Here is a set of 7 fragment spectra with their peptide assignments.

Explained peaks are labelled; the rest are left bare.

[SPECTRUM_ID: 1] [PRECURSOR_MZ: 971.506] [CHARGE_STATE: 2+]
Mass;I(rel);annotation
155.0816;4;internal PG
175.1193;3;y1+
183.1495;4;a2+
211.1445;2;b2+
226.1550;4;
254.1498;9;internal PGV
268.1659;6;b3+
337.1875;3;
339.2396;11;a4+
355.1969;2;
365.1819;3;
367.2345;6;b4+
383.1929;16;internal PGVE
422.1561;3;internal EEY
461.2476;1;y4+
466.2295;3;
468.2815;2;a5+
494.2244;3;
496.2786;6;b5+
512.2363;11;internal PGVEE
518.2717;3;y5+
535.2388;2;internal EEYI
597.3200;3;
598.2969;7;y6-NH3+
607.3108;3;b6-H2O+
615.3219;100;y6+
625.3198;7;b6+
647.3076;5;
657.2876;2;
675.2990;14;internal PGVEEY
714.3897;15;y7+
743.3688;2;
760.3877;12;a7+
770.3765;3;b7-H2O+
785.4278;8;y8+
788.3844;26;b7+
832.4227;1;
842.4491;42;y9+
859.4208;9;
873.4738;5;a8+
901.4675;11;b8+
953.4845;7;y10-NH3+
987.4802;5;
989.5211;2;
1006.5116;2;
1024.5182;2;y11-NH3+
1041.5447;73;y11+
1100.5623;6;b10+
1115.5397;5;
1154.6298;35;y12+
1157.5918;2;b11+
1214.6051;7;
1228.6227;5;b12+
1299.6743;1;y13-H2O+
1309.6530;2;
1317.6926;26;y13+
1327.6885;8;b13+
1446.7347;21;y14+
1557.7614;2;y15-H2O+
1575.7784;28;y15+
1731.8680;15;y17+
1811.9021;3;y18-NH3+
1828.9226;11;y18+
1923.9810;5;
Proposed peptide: LPGVEEYIAQGAVPGGTQR
Chance of being right: 99%

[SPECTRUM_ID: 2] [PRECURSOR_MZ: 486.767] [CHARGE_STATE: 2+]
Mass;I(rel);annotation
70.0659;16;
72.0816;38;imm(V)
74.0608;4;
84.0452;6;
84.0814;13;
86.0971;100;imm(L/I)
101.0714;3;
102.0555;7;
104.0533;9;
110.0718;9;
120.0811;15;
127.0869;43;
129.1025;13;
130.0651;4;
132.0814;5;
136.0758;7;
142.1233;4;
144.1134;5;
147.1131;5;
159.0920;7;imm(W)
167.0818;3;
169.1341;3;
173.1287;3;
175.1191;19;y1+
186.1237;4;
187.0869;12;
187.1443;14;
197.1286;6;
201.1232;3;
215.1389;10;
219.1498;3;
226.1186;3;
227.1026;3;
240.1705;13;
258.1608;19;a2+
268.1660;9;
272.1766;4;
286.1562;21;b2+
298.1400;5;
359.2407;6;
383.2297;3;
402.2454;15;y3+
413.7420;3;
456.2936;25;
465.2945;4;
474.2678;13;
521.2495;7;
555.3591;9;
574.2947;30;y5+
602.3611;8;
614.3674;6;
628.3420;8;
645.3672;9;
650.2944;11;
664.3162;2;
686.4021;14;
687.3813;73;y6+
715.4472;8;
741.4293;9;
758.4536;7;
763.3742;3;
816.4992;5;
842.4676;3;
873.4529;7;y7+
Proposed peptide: VWLGDINR
Chance of being right: 98%

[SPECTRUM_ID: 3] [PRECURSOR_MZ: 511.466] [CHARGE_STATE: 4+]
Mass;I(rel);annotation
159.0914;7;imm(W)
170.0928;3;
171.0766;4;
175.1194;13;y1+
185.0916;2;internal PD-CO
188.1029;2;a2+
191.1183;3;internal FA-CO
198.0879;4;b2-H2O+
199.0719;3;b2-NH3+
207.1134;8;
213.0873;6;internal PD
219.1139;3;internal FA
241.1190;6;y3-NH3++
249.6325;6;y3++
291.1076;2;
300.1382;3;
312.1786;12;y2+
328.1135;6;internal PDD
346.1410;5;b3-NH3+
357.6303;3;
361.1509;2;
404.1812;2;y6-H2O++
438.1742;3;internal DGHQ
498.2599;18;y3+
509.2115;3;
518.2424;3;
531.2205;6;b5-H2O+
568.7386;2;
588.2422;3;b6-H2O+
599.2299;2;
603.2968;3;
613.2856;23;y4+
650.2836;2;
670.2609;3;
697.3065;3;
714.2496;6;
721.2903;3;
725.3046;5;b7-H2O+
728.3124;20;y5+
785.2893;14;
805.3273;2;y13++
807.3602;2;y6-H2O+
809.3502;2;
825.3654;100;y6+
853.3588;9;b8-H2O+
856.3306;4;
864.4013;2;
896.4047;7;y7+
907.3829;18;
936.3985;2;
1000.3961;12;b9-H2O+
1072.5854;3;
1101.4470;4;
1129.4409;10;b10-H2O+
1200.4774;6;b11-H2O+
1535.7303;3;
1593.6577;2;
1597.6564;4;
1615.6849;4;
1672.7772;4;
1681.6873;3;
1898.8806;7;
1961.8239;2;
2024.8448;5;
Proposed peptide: QSFADGHQM(+15.99)EAPDDWHR
Chance of being right: 99%

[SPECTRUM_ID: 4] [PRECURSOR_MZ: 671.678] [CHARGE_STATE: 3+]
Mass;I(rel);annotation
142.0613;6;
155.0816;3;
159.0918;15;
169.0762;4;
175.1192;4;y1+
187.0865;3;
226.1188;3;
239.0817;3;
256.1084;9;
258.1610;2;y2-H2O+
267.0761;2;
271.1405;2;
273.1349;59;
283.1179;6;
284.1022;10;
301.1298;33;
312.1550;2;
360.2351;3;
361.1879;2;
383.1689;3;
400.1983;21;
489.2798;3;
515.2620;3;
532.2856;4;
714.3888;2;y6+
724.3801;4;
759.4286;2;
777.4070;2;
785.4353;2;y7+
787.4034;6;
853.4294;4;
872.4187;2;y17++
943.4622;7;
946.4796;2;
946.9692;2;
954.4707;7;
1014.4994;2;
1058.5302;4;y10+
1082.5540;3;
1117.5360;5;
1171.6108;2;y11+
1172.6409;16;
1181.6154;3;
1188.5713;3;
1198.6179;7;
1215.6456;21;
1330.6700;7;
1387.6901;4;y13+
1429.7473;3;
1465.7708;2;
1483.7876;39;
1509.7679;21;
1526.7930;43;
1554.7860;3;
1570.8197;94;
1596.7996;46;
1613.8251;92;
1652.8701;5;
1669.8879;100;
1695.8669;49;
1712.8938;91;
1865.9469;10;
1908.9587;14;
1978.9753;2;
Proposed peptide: GVLGAEVDTLDSAASLTHTR
Chance of being right: 90%

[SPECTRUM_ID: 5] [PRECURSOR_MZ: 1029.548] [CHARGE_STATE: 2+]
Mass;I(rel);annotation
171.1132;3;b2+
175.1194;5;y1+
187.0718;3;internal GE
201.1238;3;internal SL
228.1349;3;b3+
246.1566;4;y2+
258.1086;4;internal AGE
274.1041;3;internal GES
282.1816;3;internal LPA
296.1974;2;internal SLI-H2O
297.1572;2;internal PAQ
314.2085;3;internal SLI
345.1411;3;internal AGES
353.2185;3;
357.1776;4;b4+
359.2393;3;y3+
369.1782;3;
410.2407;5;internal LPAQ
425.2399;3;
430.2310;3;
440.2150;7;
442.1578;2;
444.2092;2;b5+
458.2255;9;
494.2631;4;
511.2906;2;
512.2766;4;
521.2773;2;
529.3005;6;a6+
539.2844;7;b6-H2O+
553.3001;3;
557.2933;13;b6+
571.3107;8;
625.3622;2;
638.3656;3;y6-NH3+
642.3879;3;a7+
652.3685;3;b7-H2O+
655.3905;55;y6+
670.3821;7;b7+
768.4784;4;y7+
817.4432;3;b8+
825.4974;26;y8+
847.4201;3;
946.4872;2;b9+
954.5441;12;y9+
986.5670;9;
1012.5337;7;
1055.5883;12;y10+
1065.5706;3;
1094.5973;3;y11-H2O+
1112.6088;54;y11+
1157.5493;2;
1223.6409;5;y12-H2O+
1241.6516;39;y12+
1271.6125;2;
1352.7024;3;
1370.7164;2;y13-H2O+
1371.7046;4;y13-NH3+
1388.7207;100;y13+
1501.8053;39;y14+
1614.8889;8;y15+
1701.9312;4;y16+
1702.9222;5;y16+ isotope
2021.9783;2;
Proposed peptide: VAGESLIFEGTEGLPAQIAR
Chance of being right: 99%

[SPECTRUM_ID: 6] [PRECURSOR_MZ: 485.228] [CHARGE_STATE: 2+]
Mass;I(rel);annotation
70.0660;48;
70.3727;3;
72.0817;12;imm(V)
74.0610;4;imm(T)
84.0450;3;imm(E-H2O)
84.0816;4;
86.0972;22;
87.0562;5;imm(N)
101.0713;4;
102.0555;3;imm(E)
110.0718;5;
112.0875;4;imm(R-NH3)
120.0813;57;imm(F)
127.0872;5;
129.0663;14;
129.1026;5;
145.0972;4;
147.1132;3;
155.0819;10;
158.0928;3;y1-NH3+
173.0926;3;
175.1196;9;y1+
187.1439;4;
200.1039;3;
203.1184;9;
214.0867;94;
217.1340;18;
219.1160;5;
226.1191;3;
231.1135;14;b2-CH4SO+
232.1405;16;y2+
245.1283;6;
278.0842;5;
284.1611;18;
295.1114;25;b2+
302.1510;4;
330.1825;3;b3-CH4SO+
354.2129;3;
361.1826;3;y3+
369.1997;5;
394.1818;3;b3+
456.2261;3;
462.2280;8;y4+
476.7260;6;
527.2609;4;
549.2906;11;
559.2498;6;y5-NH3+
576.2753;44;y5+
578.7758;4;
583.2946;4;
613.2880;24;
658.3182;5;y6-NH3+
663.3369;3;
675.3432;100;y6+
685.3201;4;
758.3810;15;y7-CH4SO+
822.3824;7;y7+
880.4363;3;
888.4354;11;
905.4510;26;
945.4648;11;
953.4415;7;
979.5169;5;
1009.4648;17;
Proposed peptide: FM(+15.99)VNTEGR
Chance of being right: 99%

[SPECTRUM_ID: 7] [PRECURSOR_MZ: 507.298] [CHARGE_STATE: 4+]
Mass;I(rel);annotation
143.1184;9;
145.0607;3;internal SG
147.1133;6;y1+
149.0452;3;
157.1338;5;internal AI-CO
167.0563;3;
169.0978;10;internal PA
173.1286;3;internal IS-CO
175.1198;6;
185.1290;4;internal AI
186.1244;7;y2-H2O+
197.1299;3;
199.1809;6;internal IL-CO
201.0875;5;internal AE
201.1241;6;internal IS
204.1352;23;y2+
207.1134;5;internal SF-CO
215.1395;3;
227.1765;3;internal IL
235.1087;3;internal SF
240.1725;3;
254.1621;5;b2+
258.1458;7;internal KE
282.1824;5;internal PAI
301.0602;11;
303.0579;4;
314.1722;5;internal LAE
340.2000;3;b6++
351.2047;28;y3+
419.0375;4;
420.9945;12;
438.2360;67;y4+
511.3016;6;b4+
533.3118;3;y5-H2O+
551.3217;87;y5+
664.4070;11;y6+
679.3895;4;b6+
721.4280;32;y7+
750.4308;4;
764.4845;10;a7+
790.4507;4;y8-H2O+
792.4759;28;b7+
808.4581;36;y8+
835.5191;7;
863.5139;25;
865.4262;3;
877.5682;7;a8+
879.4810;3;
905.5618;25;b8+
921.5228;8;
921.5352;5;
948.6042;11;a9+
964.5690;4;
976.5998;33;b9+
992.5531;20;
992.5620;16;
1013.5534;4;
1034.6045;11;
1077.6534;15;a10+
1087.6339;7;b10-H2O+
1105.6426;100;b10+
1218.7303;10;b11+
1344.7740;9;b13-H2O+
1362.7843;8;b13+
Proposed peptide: RPKEPAILAEISGIISFGK
Chance of being right: 99%

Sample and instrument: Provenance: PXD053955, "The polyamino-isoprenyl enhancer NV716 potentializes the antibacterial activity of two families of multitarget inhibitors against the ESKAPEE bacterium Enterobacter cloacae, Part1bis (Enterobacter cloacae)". The sample under study is from Enterobacter cloacae. Protein digestion was performed with trypsin. MS/MS acquired on Q Exactive Plus. Charge deconvolution was applied to those fragments whose charge was readable.